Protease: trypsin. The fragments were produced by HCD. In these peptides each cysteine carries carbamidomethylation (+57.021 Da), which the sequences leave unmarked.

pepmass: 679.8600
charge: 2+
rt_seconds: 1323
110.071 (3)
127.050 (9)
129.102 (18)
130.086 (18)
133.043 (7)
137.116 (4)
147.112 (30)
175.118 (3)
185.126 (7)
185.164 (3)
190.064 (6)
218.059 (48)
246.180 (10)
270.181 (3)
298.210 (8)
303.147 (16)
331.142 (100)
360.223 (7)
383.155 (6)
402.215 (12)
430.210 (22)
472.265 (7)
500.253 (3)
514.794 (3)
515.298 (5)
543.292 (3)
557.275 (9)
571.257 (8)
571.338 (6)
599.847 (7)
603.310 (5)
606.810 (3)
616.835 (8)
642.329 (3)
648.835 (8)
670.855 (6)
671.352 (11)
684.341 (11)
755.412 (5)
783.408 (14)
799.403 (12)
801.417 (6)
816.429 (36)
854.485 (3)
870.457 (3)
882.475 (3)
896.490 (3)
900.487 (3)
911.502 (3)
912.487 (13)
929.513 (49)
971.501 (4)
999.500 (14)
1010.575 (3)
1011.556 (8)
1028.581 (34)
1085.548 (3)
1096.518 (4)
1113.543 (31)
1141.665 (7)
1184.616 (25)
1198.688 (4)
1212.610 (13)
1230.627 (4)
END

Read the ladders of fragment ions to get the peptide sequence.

Precursor: m/z 679.8600; charge: 2+; neutral mass: 1357.705 Da.

We read the y series from the C-terminus, starting from water plus a proton (19.018):
y1 147.112: +128.094 = K
y2 246.180: +99.068 = V
y3 360.223: +114.043 = N
y(n) 603.310: +243.087 = a gap consistent with D + Q, or E + N, or G + W
y(n) 816.429: +213.119 = a gap consistent with G + R, or N + V
y(n) 929.513: +113.084 = L/I
y(n) 1028.581: +99.068 = V
y(n) 1141.665: +113.084 = L/I
y(n) 1198.688: +57.023 = G
Final y -> MH+: 160.02 = C(+57.02)

b ladder from the N-terminus, baseline proton = 1.007:
b2 218.059: +217.052 = a gap consistent with C(+57.02) + G
b3 331.142: +113.083 = L/I
b4 430.210: +99.068 = V
b5 543.292: +113.082 = L/I
b(n) 870.457: +327.165 = a gap, not read here
b(n) 999.500: +129.043 = E
b(n) 1113.543: +114.043 = N
b(n) 1212.610: +99.067 = V
Subtract the last b ion from the whole peptide (MH+, less water): 128.09 = K

The complement of y 603.310 lies 114.05 from b 870.457: maybe N, or G + G

These steps get as far as CGLVL{213.119}{114.05}ENVK, leaving the gaps open. L is written for L/I.

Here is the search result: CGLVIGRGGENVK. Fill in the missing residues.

213.119 Da is GR, whose residues add up to 213.123.
114.05 Da is GG, whose residues add up to 114.043.
Its calculated mass is 1357.714 Da, and the precursor gives 1357.705.

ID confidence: confident, 99%
Ions assigned: 331.142 [b3], 929.513 [y9], 218.059 [b2], 816.429 [y8], 1028.581 [y10], 1113.543 [b11], 147.112 [y1], 1184.616 [a12], 430.210 [b4], 130.086 [y1-NH3], 129.102 [y1-H2O], 303.147 [a3], 999.500 [b10], 912.487 [y9-NH3], 1212.610 [b12], 799.403 [y8-NH3], 402.215 [a4], 671.352 [precursor-NH3²⁺], 246.180 [y2], 557.275 [b11²⁺], 1011.556 [y10-NH3], 133.043 [a1], 360.223 [y3], 1141.665 [y11], 599.847 [y12²⁺], 190.064 [a2], 571.338 [y11²⁺], 670.855 [precursor-H2O²⁺], 603.310 [y6], 515.298 [a5], 1096.518 [b11-NH3], 1198.688 [y12], 971.501 [a10], 1085.548 [a11], 1010.575 [y10-H2O], 514.794 [y10²⁺], 606.810 [b12²⁺], 543.292 [b5], 911.502 [y9-H2O], 500.253 [b10²⁺], 270.181 [int. GLV], 870.457 [b9]